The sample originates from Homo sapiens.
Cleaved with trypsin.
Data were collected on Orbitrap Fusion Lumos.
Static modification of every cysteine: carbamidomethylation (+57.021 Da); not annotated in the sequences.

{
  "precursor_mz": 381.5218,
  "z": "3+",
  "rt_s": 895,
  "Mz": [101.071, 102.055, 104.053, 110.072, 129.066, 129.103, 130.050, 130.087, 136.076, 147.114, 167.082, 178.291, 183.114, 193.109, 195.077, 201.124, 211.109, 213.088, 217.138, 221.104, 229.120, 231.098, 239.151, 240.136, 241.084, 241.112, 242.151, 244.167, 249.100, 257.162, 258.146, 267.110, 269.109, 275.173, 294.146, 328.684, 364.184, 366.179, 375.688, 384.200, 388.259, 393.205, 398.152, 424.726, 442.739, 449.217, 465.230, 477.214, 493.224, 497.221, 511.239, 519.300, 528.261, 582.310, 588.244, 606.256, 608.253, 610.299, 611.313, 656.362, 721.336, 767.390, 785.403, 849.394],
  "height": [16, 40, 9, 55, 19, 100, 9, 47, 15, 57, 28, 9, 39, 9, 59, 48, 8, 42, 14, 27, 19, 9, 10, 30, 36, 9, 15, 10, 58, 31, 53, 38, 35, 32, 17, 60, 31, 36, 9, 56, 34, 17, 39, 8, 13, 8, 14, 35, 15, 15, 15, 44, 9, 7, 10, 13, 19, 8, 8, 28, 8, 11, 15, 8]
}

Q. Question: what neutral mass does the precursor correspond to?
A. 1141.544 Da, obtained as 3 × (m/z − 1.00728).

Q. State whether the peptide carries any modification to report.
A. No, none.

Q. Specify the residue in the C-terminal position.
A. Lysine (K)

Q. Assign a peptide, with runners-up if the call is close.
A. EEVEHMIQK, 99%

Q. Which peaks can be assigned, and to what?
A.
147.114,y1
275.173,y2
388.259,y3
519.300,y4
656.362,y5
328.684,y5++
785.403,y6
393.205,y6++
442.739,y7++
129.103,y1-H2O
130.087,y1-NH3
257.162,y2-H2O
258.146,y2-NH3
767.390,y6-H2O
384.200,y6-H2O++
241.084,b2-H2O
606.256,b5-H2O
102.055,a1
231.098,a2
366.179,internal VEH
398.152,internal EHM
497.221,internal VEHM
511.239,internal EHMI
101.071,imm Q
104.053,imm M
110.072,imm H

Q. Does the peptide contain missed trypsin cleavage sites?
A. No.

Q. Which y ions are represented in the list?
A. y1, y2, y3, y4, y5, y6 and y7.

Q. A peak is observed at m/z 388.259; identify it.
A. The ion at m/z 388.259 is y3, corresponding to the last 3 residues (IQK), charge 1+.